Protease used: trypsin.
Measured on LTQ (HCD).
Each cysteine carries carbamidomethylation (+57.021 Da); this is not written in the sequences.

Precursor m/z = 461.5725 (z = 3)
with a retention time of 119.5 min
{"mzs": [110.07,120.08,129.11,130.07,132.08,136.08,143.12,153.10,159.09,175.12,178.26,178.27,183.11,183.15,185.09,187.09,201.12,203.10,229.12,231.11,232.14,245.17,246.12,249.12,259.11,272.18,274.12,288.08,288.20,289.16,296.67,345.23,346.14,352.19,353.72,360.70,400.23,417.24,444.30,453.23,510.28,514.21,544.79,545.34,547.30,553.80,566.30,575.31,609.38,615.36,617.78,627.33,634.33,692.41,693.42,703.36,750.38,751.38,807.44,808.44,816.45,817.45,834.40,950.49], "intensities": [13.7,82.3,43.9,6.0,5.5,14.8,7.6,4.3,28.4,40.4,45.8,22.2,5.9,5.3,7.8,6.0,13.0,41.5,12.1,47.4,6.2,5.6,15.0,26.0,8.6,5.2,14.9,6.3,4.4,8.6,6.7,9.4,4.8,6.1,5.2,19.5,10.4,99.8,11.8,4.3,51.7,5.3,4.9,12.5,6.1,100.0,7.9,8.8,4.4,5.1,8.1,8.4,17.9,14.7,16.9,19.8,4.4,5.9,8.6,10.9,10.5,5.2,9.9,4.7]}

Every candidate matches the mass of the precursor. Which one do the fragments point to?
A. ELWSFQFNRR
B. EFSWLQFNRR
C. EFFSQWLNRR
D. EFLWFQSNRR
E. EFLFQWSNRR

B
Totals of matched b and y ions: 4 for A, 7 for B, 3 for C, 3 for D and 3 for E.

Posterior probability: 0.99
Interpreted peaks:
- y1, 175.12
- y4++, 296.67
- y5++, 360.70
- y6++, 417.24
- y7++, 510.28
- y8++, 553.80
- y9++, 627.33
- y4-NH3, 575.31
- y5-NH3++, 352.19
- y6-NH3, 816.45
- y8-H2O++, 544.79
- b2-H2O, 259.11
- b3-H2O, 346.14
- a2, 249.12
- int(SW-CO), 246.12
- int(SW), 274.12
- imm. F, 120.08
- imm. W, 159.09